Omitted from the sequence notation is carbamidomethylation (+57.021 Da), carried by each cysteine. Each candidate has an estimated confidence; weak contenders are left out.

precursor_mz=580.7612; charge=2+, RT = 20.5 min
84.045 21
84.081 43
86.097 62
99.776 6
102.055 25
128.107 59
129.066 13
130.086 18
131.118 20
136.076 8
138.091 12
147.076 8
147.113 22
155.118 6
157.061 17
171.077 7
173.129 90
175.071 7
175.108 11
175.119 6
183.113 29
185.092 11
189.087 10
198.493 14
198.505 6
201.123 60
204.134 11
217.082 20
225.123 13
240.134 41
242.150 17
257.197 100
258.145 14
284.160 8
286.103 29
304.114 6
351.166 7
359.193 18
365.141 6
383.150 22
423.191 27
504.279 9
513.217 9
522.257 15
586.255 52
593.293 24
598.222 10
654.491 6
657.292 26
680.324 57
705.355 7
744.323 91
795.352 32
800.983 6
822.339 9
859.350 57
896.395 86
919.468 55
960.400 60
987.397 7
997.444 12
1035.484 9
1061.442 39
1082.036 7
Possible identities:
#1 VTTDSAYM(ox)EK (0.99)
Error: +1.0 ppm; Neutral mass: 1159.508 Da
What each peak is:
y1	147.113
y3	423.191
y4	586.255
y5	657.292
y6	744.323
y7	859.350
y8	960.400
y9	1061.442
b2	201.123
y1-NH3	130.086
y2-H2O	258.145
y3-CH4SO	359.193
y4-CH4SO	522.257
y5-CH4SO	593.293
y6-CH4SO	680.324
y7-CH4SO	795.352
y8-CH4SO	896.395
y9-CH4SO	997.444
b2-H2O	183.113
b3-H2O	284.160
a2	173.129
internal TDS-H2O	286.103
internal TDS	304.114
immonium E-H2O	84.045
immonium K-NH3	84.081
immonium E	102.055
immonium Y	136.076

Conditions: organism=Schistosoma mansoni. Conditions of this sample: material: esophageal fragment; time: adult, 45 days after mouse infection. Enzyme used for proteolysis: trypsin.